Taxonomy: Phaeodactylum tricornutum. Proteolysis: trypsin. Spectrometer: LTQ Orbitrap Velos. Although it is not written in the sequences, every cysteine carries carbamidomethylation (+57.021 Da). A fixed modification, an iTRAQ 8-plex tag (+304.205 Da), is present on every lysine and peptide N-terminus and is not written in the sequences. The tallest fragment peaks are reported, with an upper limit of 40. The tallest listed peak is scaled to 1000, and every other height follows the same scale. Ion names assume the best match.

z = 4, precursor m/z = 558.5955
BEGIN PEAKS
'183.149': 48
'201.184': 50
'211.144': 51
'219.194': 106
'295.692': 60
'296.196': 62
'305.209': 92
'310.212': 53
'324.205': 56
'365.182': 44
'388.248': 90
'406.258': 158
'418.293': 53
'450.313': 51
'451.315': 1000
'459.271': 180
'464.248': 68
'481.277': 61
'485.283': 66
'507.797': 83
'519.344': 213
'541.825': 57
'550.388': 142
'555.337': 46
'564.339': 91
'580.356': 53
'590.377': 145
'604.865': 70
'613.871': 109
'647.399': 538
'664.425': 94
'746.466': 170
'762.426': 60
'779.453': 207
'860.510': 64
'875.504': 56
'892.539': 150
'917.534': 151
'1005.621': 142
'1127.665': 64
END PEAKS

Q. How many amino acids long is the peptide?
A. 16 residues in total.

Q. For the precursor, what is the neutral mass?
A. Result 2230.353 Da; calc: (m/z − 1.00728) × 4.

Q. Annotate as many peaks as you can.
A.
y1 451.32
b4 647.40
b2 519.34
y4 779.45
b5 746.47
b1 406.26
b7 917.53
y5 892.54
b3 590.38
y2 550.39
y6 1005.62
y3 664.43
whole tag 305.21
b9 1127.67
b6 860.51
y4-NH3 762.43
y5-NH3 875.50
y3-NH3²⁺ 324.21
internal PLV 310.21
internal PL 211.14
internal PL-CO 183.15

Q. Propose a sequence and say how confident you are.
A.
* TIAGVNGPLVILDNVK [0.99]

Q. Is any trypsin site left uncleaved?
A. No, none.

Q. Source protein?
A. Vacuolar proton pump subunit B (PHATRDRAFT_24978, B7FQQ8), residues 35 to 50.

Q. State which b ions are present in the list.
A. b1, b2, b3, b4, b5, b6, b7 and b9.

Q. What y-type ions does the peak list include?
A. y1, y2, y3, y4, y5 and y6.